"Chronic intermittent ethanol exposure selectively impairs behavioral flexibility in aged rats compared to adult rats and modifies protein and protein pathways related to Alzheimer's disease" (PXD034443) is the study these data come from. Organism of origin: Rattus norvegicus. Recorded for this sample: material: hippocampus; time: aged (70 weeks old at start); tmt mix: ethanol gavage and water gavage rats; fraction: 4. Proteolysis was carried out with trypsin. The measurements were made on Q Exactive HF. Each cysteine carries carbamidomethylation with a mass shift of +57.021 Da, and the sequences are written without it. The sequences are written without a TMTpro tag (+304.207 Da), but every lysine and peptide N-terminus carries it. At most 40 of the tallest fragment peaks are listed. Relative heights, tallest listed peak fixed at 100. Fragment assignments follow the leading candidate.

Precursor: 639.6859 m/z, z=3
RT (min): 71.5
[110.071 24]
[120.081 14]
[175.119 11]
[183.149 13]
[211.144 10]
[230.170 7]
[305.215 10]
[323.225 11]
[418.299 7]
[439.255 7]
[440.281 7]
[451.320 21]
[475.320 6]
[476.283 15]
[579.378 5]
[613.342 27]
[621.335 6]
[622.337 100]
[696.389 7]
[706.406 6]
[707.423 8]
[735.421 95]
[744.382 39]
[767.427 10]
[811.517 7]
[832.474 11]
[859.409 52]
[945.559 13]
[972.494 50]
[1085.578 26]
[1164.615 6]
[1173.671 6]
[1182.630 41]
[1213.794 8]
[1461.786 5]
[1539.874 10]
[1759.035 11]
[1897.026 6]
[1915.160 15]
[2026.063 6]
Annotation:
immonium H 110.071
y1+ 175.119
internal-LP-CO 183.149
internal-LP 211.144
intact tag 305.215
internal-DLPL 439.255
y4+ 476.283
y5+ 613.342
b3+ 622.337
a4+ 707.423
b4+ 735.421
y6+ 744.382
b5+ 832.474
y7+ 859.409
b6+ 945.559
y8+ 972.494
y9+ 1085.578
y10-H2O+ 1164.615
b8+ 1173.671
y10+ 1182.630
Proposed peptide: TTDLPLLDMHTVTR
Estimated probability: 99%
Formula: C77[13C]7H142N20[15N]2O26S
Precursor mass error: -0.2 ppm
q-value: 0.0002
Organism: Rattus norvegicus
Neutral mass: 1916.036 Da
Order not fixed by the main ion series: T1-D3, T11-T13